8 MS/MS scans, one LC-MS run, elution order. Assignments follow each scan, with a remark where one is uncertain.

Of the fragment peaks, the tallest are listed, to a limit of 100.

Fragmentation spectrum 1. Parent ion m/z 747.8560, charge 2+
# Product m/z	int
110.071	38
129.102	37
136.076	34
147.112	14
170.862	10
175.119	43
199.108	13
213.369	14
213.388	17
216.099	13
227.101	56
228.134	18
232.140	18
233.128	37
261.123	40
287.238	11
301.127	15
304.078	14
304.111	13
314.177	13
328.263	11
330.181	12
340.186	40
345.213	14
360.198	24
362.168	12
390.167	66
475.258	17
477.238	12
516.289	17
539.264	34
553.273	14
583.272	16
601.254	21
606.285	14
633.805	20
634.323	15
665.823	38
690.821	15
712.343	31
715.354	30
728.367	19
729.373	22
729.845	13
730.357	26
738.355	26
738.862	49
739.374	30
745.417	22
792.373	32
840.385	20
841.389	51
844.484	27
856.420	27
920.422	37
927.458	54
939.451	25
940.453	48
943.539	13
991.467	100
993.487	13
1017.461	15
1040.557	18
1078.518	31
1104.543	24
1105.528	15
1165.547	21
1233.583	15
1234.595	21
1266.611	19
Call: YPEIAQEM[Oxidation]GVQGR at M+1 [99%]
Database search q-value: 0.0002
Order not fixed by the main ion series: E7-M8, G9-V10
Peak assignments:
y9 991.467
b3 390.167
y9-64 927.458
p-18^2 isotope 738.862
y1 175.119
b2 261.123
internal-PEI 340.186
y12^2 665.823
a2 233.128
y8 920.422
imm Y 136.076
y7 792.373
p-64^2 715.354
y8-64 856.420
p-18^2 738.355
y3 360.198
y10 1104.543
y7-64 isotope 729.373
y11 isotope 1234.595
y7-64 728.367
y2 232.140
y5 516.289
y11 1233.583
a3 362.168

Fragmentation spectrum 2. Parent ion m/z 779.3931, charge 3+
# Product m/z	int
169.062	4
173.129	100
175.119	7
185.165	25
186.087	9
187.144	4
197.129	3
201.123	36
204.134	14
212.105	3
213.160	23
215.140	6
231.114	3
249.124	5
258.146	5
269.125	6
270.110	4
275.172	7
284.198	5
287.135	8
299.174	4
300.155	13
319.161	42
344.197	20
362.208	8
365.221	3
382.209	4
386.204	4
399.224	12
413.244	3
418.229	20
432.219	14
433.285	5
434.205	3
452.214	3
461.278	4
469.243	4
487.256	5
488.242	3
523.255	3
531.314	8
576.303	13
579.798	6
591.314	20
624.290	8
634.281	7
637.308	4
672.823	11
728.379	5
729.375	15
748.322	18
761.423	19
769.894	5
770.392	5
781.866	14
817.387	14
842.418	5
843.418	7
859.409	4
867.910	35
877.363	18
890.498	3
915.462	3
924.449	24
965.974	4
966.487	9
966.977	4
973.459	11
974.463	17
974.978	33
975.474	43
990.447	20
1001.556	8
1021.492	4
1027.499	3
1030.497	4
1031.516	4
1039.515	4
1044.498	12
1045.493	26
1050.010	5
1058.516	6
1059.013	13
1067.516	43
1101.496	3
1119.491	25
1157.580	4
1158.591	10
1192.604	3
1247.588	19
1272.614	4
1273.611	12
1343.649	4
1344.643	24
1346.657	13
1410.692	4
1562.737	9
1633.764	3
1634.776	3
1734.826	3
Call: SLGQTLTASEVKELENSDQER at M+2 [99%]
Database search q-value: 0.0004
Order not fixed by the main ion series: S1-L2, S9-E10, S17-D18, Q19-E20
Peak assignments:
a2 173.129
y17^2 isotope 975.474
y19^2 1067.516
b2 201.123
y15^2 867.910
y17^2 974.978
y9 1119.491
y16^2 924.449
y8 990.447
y10 1247.588
y6 748.322
y7 877.363
y14^2 817.387
y13^2 781.866
y3 432.219
y11 1346.657
y19-17^2 1059.013
internal-GQ 186.087
y13 1562.737
y2-17 287.135
y10^2 624.290
y5 634.281
b9-17 isotope 843.418
y1 175.119
internal-TL 215.140
y19-18^2 1058.516
b9-17 842.418
b3 258.146
b5 487.256
y18-17^2 1030.497
y15-17^2 859.409
internal-TL-28 187.144
internal-LGQ 299.174
b4 386.204
b5-18 469.243
y17-18^2 965.974
y14 isotope 1634.776
internal-TL-18 197.129
y14 1633.764
y15 1734.826

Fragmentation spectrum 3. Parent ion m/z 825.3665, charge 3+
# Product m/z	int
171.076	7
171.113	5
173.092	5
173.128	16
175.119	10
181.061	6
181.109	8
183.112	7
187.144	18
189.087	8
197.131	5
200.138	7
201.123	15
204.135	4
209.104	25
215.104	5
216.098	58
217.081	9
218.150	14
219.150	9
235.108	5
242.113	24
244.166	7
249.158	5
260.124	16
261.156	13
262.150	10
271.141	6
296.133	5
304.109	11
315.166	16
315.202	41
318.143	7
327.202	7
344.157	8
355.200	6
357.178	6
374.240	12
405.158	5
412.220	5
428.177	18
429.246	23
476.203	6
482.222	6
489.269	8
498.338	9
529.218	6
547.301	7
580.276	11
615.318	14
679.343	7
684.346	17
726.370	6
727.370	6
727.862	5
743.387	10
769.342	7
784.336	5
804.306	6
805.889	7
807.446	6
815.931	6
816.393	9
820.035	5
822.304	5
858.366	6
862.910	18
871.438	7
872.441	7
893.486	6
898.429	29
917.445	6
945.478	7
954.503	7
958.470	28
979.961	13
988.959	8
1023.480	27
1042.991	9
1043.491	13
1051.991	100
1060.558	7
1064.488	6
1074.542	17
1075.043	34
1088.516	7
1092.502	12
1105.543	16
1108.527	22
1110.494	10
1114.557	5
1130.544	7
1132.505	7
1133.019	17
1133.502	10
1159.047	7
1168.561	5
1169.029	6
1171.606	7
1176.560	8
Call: SAGMGDM[Oxidation]GVATSTDAFSQQWNPAK at M+1 [65%]; or SAGM[Oxidation]GDMGVATSTDAFSQQWNPAK at M+1 [25%]
Peak assignments for the first candidate:
b3 216.098
y3 315.202
y8 958.470
internal-ATS-18 242.113
y4 429.246
y9 1105.543
internal-ATS 260.124
y2-17 201.123
y2 218.150
y5 615.318
y10-17^2 580.276
y6 743.387
y10 1176.560
internal-SQQ 344.157
y9-17 1088.516
y7 isotope 872.441
y2-18 200.138
y7 871.438
b9-18 804.306
b9 822.304
y4-17 412.220
internal-TSTD 405.158

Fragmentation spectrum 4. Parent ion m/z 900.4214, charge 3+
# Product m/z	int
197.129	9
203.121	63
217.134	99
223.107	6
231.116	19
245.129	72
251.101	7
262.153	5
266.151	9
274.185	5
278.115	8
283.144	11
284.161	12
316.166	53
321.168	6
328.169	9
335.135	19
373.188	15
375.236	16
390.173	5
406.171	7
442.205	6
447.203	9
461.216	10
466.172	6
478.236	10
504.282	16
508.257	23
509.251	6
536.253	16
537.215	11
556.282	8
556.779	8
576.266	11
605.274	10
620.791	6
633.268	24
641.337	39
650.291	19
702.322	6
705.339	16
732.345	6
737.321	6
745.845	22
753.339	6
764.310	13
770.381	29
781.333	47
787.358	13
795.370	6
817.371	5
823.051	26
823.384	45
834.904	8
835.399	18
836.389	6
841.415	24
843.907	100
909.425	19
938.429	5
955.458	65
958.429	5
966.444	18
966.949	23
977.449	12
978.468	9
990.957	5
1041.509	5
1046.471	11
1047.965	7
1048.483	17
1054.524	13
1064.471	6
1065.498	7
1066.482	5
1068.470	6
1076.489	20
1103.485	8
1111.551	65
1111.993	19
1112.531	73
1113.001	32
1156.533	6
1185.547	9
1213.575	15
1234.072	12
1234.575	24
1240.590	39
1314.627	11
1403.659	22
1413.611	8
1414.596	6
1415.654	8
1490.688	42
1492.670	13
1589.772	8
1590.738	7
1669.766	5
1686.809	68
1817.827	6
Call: MVPFAGYNMPVSYEGVNAEHETVR at M+2 [99%]
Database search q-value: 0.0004
Order not fixed by the main ion series: M1-V2, V23-R24
Peak assignments:
y15^2 843.907
internal-PF-28 217.134
internal-PF 245.129
y15 1686.809
y8 955.458
y10 1111.551
a2 203.121
internal-PFA 316.166
y22^3 isotope 823.384
y13 1490.688
y11 1240.590
y5 641.337
y6 770.381
y22^3 823.051
y22^2 isotope 1234.575
y7 841.415
y17^2 isotope 966.949
y12 1403.659
y13^2 745.845
y19^2 1076.489
y20^2 1111.993
internal-GYN 335.135
internal-PFAGYN 650.291
b2 231.116
y16^2 909.425
y15-17^2 835.399
y17^2 966.444
y4 504.282
y3 375.236
internal-PFAGY 536.253
internal-PFAG 373.188
y9 1054.524
y22^2 1234.072
internal-PVS 284.161
internal-PVSYE 576.266
y8^2 478.236
internal-PVS-18 266.151
y21^2 1185.547
internal-VP 197.129
b3 328.169
y10^2 isotope 556.779
y10^2 556.282
y14 1589.772
y20-17^2 1103.485
internal-YN 278.115
y15-18^2 834.904
internal-AGYN 406.171
y18^2 1047.965
internal-SY 251.101
y13-17^2 737.321
y14^2 795.370
y5^2 321.168
internal-SY-28 223.107
y12^2 702.322
internal-GYNM 466.172
y16 1817.827
y6-17 753.339
y11^2 620.791
y8-17 938.429
y2 274.185
y15-17 1669.766

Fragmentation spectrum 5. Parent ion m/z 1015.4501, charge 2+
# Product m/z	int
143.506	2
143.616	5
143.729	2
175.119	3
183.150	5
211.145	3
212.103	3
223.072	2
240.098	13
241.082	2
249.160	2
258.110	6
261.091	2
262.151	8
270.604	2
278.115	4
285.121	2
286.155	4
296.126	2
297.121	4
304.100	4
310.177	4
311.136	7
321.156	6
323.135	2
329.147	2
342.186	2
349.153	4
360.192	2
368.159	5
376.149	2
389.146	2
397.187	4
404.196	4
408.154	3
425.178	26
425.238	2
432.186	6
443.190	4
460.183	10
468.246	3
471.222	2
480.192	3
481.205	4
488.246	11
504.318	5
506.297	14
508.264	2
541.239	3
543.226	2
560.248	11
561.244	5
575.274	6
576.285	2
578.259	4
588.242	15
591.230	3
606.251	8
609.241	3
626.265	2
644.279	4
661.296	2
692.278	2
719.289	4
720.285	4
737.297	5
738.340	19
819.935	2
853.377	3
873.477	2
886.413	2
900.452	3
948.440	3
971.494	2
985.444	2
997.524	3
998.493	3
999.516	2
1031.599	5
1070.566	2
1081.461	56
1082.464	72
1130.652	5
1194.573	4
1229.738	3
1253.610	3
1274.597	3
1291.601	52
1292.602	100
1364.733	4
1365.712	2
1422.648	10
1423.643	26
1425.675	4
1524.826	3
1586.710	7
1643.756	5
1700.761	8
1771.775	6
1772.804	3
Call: EQAGGYMPIPMDYSPESR at M+2 [99%]
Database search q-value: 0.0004
Order not fixed by the main ion series: E1-Q2, P8-I9, P10-M11, P15-E16
Peak assignments:
y11 isotope 1292.602
y9 isotope 1082.464
y9 1081.461
y11 1291.601
b5-18 425.178
y12 isotope 1423.643
y6 738.340
b6-18 588.242
b2-18 240.098
y4 488.246
y12 1422.648
y2 262.151
b6 606.251
b3-18 311.136
y5 575.274
b2 258.110
b7 737.297
b4-18 368.159
internal-AGGY 349.153
b7-18 719.289
a6 578.259
internal-GGY 278.115
b5 443.190
y7 853.377
y9^2 541.239
y1 175.119
internal-MPI 342.186
y4-17 471.222
b2-17 241.082
b3 329.147

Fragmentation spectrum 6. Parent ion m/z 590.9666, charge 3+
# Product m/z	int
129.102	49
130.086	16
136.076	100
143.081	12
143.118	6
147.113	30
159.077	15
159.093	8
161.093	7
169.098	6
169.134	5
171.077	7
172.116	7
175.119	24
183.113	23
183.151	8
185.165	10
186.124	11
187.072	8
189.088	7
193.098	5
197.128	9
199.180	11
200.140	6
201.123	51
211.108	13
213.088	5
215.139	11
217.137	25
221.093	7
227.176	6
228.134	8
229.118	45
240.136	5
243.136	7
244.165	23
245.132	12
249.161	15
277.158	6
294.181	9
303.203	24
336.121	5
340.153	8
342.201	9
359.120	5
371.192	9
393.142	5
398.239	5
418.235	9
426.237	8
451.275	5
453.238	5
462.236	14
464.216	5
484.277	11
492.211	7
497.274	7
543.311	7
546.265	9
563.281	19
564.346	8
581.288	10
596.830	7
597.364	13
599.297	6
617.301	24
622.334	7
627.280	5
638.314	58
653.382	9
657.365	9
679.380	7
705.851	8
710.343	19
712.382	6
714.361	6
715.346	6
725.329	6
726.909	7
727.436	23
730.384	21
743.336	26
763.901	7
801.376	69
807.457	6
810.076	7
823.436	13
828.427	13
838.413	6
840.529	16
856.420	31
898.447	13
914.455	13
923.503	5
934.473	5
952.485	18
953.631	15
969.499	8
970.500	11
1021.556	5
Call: APDFPTGGIIYGYDGVK at M+1 [99%]
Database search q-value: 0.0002
Order not fixed by the main ion series: A1-P2, D3-G8, G15-V16
Peak assignments:
imm Y 136.076
y7 801.376
y6 638.314
y1-18 129.102
b9 856.420
y1 147.113
b8 743.336
y3 303.203
y5-18 563.281
y1-17 130.086
a9 828.427
y8 914.455
b10 isotope 970.500
y5 581.288
y4 418.235
internal-GGI 228.134
b10 969.499
internal-PTGGI 426.237
b8-18 725.329
b2 169.098
b9-18 838.413
internal-GYDG 393.142
internal-GYD 336.121

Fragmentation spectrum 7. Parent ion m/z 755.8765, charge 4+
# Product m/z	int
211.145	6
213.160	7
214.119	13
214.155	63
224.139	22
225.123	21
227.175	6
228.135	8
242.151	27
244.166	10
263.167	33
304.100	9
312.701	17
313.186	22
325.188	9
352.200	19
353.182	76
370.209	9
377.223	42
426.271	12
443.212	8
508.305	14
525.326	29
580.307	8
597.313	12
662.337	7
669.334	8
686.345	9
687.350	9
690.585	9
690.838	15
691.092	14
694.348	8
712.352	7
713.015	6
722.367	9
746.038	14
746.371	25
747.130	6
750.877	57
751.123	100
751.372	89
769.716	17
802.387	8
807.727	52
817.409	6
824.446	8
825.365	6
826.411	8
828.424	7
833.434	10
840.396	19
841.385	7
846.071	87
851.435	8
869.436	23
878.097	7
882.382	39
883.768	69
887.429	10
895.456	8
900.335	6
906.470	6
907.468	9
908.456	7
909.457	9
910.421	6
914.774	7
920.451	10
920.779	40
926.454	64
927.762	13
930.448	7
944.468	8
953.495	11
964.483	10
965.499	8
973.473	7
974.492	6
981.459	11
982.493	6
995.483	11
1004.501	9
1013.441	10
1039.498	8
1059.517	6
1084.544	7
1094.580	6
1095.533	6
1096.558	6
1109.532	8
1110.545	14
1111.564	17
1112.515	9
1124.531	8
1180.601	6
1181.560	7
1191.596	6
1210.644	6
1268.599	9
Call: QIQIDNATETDRVFSMLMGDEVPPRR at M+2 [99%]
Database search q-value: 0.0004
Order not fixed by the main ion series: Q1-I2, T8-E9, T10-D11, V13-F14, S15-D20, P23-R26
Peak assignments:
p-17^4 751.123
p-17^4 isotope 751.372
y22^3 846.071
b3-17 353.182
y23^3 883.768
y24^3 926.454
a2 214.155
p-18^4 750.877
y21^3 807.727
y6^2 377.223
y4^2 263.167
y4 525.326
b2 242.151
y19^3 isotope 746.371
b2-18 224.139
b2-17 225.123
b3-18 352.200
y20^3 769.716
y5^2 312.701
y4-17 508.305
y19^3 746.038
y15^3 597.313
b9-18 995.483
y22^2 1268.599
y8-17 isotope 909.457
b3 370.209
y8-18 907.468
b5-18 580.307
y17^3 669.334
y19-18^2 1109.532
y12^2 694.348
b20-18^2 1124.531
y15^2 895.456
y7-17 851.435
y9-17 1039.498
y16-17^2 944.468
b17-17^2 973.473
y8-17 908.456
y14^2 817.409
y18-17^2 1059.517

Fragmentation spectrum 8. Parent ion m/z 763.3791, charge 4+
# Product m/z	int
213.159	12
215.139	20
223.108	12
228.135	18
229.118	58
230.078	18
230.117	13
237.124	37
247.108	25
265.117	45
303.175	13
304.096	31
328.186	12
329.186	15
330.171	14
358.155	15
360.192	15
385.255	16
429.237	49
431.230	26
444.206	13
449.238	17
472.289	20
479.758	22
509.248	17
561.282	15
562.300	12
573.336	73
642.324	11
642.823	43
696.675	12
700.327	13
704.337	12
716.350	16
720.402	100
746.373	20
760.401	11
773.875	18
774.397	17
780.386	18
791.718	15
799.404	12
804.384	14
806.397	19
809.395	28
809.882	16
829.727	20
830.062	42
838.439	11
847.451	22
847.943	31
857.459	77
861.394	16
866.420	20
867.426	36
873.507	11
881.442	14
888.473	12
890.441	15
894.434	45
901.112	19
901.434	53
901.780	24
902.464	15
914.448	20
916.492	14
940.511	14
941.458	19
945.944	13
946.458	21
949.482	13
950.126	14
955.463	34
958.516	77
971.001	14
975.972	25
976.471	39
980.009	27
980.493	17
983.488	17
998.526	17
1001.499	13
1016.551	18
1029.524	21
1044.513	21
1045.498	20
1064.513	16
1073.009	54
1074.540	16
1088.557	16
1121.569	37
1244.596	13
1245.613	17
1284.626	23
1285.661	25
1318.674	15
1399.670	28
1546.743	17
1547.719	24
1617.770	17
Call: AIYTIDNIGHYGLAFDYYTHFTSPIR at M+2 [95%]; or AIYTIDN[Deamidated]IGHYGLAFDYYTHFTSPIR at M+1 [5%]
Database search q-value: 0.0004
Order not fixed by the main ion series: A1-I2, D6-I8, G12-L13, P24-R26
Peak assignments for the first candidate:
y6 720.402
y8 958.516
y7 857.459
y5 573.336
internal-ID 229.118
y18^2 1073.009
y7^2 429.237
internal-YT 265.117
y15^2 894.434
y10^2 642.823
y21^3 isotope 830.062
y16^2 isotope 976.471
internal-YT-28 237.124
y9 1121.569
y22^3 867.426
y24^3 955.463
y11 1399.670
y13^2 809.395
b4-18 431.230
y16^2 975.972
internal-YT-18 247.108
y10 1284.626
y8^2 479.758
y17^2 1044.513
y4 472.289
y21^3 829.727
internal-TI 215.139
y23^3 901.112
internal-DN 230.078
y4-17^2 228.135
y12^2 773.875
b4 449.238
y13 1617.770
y12 1546.743
y18-17^2 1064.513
y3 385.255
y9^2 561.282
y8-18 940.511
b11-17 1244.596
internal-TIDN 444.206
y11^2 700.327
y17^3 696.675

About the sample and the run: Species of origin: Maribacter sp. MAR_2009_72. Digestion protease: trypsin. Instrument = Q Exactive HF; fragmentation = HCD.